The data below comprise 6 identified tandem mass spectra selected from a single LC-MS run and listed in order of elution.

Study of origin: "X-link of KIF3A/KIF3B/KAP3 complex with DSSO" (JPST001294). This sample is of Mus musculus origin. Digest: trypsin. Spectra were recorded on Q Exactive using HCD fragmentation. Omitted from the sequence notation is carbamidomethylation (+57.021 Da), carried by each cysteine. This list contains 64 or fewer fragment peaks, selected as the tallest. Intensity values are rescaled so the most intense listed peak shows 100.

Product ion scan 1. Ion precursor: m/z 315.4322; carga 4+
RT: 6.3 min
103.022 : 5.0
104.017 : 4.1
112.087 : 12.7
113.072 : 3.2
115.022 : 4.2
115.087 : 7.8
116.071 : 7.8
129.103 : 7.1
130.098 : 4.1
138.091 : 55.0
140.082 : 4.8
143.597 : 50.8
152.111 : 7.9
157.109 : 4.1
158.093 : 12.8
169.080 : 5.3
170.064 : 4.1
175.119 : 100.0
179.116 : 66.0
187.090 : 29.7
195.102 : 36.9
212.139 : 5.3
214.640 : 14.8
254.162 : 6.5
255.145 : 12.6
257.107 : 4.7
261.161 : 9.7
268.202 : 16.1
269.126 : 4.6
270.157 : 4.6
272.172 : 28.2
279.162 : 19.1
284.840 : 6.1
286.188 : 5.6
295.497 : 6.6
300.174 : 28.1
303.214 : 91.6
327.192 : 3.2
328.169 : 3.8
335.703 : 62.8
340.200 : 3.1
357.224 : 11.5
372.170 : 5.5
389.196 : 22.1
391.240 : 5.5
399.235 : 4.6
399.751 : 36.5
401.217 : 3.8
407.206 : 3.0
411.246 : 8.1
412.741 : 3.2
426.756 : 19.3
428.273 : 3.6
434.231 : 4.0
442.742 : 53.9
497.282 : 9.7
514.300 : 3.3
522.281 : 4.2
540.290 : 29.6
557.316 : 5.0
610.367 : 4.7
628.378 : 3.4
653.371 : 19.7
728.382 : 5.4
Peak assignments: y(1) +R at 175.12, y(2) +P at 272.17, y(3) +R at 428.27, y(3)++ at 214.64, y(4) +E at 557.32, y(4)++ at 279.16, y(5)++ +L at 335.70, y(6)++ +K at 399.75, y(1)-H2O at 157.11, y(1)-NH3 at 158.09, y(2)-H2O at 254.16, y(2)-NH3 at 255.15, y(3)-NH3 at 411.25, y(4)-NH3 at 540.29, y(4)-H2O++ at 270.16, y(5)-NH3 at 653.37, y(5)-NH3++ at 327.19, y(6)-NH3++ at 391.24, internal LER at 399.24, imm. R-NH3 at 112.09
Assignment: QSLMKLERPR with an M+1 precursor, high / Q[+0.9840]SLMKLERPR, very low
Formula: C53H96N18O15S
Intensity explained: 38%

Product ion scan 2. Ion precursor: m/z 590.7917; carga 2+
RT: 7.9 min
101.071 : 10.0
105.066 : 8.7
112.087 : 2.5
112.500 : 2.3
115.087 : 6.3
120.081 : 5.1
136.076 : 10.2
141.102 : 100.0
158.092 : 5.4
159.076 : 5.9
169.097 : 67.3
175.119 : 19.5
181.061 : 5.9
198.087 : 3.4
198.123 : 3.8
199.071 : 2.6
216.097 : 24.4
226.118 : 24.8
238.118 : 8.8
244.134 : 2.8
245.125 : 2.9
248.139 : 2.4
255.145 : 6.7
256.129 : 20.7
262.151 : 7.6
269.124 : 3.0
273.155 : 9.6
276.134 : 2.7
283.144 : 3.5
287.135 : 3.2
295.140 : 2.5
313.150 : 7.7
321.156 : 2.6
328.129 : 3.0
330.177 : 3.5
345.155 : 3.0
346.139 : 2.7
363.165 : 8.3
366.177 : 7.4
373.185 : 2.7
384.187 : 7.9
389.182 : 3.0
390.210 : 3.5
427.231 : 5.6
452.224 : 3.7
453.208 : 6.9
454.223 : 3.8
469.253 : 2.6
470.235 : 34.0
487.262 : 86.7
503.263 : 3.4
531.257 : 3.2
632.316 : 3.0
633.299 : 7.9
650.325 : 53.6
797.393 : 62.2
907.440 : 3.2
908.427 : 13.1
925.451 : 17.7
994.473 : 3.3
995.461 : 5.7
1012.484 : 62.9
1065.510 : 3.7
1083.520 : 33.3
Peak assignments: y(1) +R at 175.12, y(2) +S at 262.15, y(3) +Q at 390.21, y(4) +P at 487.26, y(5) +Y at 650.33, y(6) +F at 797.39, y(7) +Q at 925.45, y(8) +S at 1012.48, y(9) +A at 1083.52, b(2) +PA at 169.10, b(3) +S at 256.13, b(4) +Q at 384.19, b(5) +F at 531.26, y(1)-NH3 at 158.09, y(2)-NH3 at 245.13, y(3)-NH3 at 373.19, y(4)-H2O at 469.25, y(4)-NH3 at 470.24, y(5)-H2O at 632.32, y(5)-NH3 at 633.30, y(7)-H2O at 907.44, y(7)-NH3 at 908.43, y(7)-H2O++ at 454.22, y(8)-H2O at 994.47, y(8)-NH3 at 995.46, y(9)-H2O at 1065.51, b(3)-H2O at 238.12, b(4)-H2O at 366.18, a(2) at 141.10, a(5) at 503.26, internal AS at 159.08, internal SQ-H2O at 198.09, internal PQ-CO at 198.12, internal SQ at 216.10, internal PQ at 226.12, internal QF-CO at 248.14, internal ASQ-H2O at 269.12, internal QF at 276.13, internal ASQ at 287.14, internal PQS-H2O at 295.14, internal PQS at 313.15, internal SQF-H2O at 345.16, internal SQF at 363.17, internal YPQ at 389.18, imm. Q at 101.07, imm. R-NH3 at 112.09, imm. F at 120.08, imm. Y at 136.08
Assignment: PASQFYPQSR, very high
Formula: C53H77N15O16
Intensity explained: 91%
Termini: one end was not made by the enzyme

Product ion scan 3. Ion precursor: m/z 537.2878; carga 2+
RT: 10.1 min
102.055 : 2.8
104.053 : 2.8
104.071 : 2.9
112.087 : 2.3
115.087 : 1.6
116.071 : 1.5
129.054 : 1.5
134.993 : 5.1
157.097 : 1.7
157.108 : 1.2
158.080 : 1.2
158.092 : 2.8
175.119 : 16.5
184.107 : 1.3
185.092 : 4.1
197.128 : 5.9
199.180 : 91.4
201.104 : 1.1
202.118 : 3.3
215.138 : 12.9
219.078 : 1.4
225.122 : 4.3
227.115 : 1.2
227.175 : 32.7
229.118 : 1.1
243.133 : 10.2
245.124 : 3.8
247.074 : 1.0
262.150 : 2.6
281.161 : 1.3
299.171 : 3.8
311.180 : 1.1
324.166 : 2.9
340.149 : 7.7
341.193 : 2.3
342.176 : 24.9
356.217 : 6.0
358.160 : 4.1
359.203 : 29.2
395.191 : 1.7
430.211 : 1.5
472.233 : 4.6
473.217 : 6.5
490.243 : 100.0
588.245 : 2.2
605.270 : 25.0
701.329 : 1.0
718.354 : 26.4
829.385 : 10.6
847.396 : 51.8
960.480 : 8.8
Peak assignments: y(1) +R at 175.12, y(2) +S at 262.15, y(3) +P at 359.20, y(4) +M at 490.24, y(5) +D at 605.27, y(6) +L at 718.35, y(7) +E at 847.40, y(8) +L at 960.48, b(2) +LL at 227.18, b(3) +E at 356.22, y(1)-H2O at 157.11, y(1)-NH3 at 158.09, y(2)-NH3 at 245.12, y(3)-H2O at 341.19, y(3)-NH3 at 342.18, y(4)-H2O at 472.23, y(4)-NH3 at 473.22, y(5)-NH3 at 588.25, y(6)-NH3 at 701.33, y(7)-H2O at 829.39, a(2) at 199.18, internal PS-CO at 157.10, internal PS at 185.09, internal LE-CO at 215.14, internal DM-CO at 219.08, internal LE-H2O at 225.12, internal LD at 229.12, internal LE at 243.13, internal DM at 247.07, internal ELD-H2O at 340.15, internal ELD at 358.16, imm. E at 102.06, imm. M at 104.05, imm. R-NH3 at 112.09
Assignment: LLELDMPSR, very high
Formula: C46H80N12O15S
Intensity explained: 93%
Termini: one end was not made by the enzyme

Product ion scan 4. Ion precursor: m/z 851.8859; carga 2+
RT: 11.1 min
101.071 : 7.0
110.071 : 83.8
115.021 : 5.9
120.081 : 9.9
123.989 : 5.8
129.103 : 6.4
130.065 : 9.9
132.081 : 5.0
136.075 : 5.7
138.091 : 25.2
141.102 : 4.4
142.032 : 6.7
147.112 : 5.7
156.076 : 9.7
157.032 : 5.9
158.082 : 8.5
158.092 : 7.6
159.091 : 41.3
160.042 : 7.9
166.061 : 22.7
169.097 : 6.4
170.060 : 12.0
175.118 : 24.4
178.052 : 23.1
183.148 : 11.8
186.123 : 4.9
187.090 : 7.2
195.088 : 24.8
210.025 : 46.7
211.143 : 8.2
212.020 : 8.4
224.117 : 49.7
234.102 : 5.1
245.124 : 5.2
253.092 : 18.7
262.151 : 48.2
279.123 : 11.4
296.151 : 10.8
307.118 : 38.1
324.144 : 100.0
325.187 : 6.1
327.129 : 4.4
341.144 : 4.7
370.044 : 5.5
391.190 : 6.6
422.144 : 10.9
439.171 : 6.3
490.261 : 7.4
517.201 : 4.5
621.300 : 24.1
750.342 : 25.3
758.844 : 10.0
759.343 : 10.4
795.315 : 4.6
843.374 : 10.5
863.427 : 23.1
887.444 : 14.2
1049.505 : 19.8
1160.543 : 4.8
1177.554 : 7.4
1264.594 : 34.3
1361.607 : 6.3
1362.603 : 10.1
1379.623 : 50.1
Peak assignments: y(1) +R at 175.12, y(2) +S at 262.15, y(3) +E at 391.19, y(4) +V at 490.26, y(5) +M at 621.30, y(6) +E at 750.34, y(7) +L at 863.43, y(8) +W at 1049.51, y(9) +Q at 1177.55, y(10) +S at 1264.59, y(11) +N[+0.9840] at 1379.62, y(12)++ +H at 758.84, b(2) +WH at 324.14, b(3) +N[+0.9840] at 439.17, y(1)-NH3 at 158.09, y(2)-NH3 at 245.12, y(9)-NH3 at 1160.54, y(11)-H2O at 1361.61, y(11)-NH3 at 1362.60, b(3)-NH3 at 422.14, a(2) at 296.15, parent-NH3++ at 843.37, internal HN[+0.9840] at 253.09, internal N[+0.9840]SQW at 517.20, imm. Q at 101.07, imm. H at 110.07, imm. W at 159.09, y(12)++ 13C at 759.34
Assignment: WHN[+0.9840]SQWLEMVESR, very high
Formula: C75H107N21O23S
Intensity explained: 58%

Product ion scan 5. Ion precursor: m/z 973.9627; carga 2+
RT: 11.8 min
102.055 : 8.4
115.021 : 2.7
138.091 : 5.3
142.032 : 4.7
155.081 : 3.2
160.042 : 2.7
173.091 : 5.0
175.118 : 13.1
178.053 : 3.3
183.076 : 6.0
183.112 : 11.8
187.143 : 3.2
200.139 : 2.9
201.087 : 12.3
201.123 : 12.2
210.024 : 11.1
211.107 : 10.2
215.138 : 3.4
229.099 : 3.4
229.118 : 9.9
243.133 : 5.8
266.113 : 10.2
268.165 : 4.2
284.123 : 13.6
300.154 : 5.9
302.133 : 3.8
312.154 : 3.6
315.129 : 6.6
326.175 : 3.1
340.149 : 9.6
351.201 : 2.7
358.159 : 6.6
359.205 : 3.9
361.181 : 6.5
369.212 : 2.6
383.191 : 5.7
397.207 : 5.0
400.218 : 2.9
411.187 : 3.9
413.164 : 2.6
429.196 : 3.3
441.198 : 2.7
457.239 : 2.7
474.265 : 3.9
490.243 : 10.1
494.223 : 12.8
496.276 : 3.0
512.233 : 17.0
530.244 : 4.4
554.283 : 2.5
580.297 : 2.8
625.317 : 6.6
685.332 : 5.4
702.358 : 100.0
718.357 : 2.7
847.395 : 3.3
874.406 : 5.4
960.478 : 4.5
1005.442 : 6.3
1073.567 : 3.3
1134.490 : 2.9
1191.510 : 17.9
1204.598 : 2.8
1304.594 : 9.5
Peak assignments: y(1) +R at 175.12, y(3) +GE at 361.18, y(4) +L at 474.27, y(6) +PM at 702.36, y(8) +GD at 874.41, y(9) +M at 1005.44, y(10) +E at 1134.49, y(11) +G at 1191.51, y(12) +L at 1304.59, b(2) +EV at 229.12, b(3) +E at 358.16, b(4) +A at 429.20, b(5) +T at 530.24, y(4)-NH3 at 457.24, y(6)-NH3 at 685.33, y(9)-H2O++ at 494.22, b(2)-H2O at 211.11, b(3)-H2O at 340.15, b(4)-H2O at 411.19, b(5)-H2O at 512.23, b(6)-H2O at 625.32, a(1) at 102.06, a(2) at 201.12, internal AT-H2O at 155.08, internal AT at 173.09, internal EA-H2O at 183.08, internal TI-CO at 187.14, internal EA at 201.09, internal TI at 215.14, internal PM at 229.10, internal EAT-H2O at 284.12, internal VEA at 300.15, internal EAT at 302.13
Assignment: EVEATILGEMGDPMLGER, very high
Formula: C81H135N21O30S2
Intensity explained: 71%
Termini: one end was not made by the enzyme

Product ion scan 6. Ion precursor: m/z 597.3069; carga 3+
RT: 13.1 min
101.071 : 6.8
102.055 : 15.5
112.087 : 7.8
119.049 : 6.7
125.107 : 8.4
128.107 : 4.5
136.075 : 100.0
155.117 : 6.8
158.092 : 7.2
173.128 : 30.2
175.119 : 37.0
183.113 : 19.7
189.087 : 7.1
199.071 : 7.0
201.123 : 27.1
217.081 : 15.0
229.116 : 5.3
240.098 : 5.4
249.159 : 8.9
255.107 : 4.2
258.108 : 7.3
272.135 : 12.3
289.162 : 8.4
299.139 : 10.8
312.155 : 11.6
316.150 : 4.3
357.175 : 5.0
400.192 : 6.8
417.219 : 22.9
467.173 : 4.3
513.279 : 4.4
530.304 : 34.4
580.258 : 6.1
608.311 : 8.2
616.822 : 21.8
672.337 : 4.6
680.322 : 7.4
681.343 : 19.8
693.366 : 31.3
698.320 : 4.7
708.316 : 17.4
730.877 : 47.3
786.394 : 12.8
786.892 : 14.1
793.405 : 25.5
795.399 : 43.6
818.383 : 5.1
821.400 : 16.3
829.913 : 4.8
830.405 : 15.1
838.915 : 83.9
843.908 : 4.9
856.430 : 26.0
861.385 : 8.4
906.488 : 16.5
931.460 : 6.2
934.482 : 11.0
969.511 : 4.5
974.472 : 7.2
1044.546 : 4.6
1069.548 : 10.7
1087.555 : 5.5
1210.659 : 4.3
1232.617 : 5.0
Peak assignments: y(1) +R at 175.12, y(2) +N at 289.16, y(3) +Q at 417.22, y(4) +L at 530.30, y(5) +Y at 693.37, y(6) +Y at 856.43, y(7) +L at 969.51, y(9) +QL at 1210.66, y(10)++ +E[+21.9819] at 681.34, y(11)++ +V at 730.88, y(12)++ +E at 795.40, y(13)++ +S at 838.92, b(2) +LS at 201.12, b(5) +EVE[+21.9819] at 580.26, b(6) +Q at 708.32, b(7) +L at 821.40, b(8) +L at 934.48, y(1)-NH3 at 158.09, y(2)-NH3 at 272.14, y(3)-NH3 at 400.19, y(4)-NH3 at 513.28, y(10)-H2O++ at 672.34, y(12)-H2O++ at 786.39, y(12)-NH3++ at 786.89, y(13)-H2O++ at 829.91, y(13)-NH3++ at 830.41, b(2)-H2O at 183.11, b(3)-H2O at 312.16, a(2) at 173.13, a(6) at 680.32, a(7) at 793.41, a(8) at 906.49, internal SE-CO at 189.09, internal SE-H2O at 199.07, internal SE at 217.08, internal EV at 229.12, internal SEV at 316.15, internal SEVE[+21.9819] at 467.17, imm. Q at 101.07, imm. E at 102.06, imm. R-NH3 at 112.09, imm. Y at 136.08
Assignment: LSEVEQLLYYLQNR plus a sodium ion in place of a proton (+21.982 Da), site not determined, high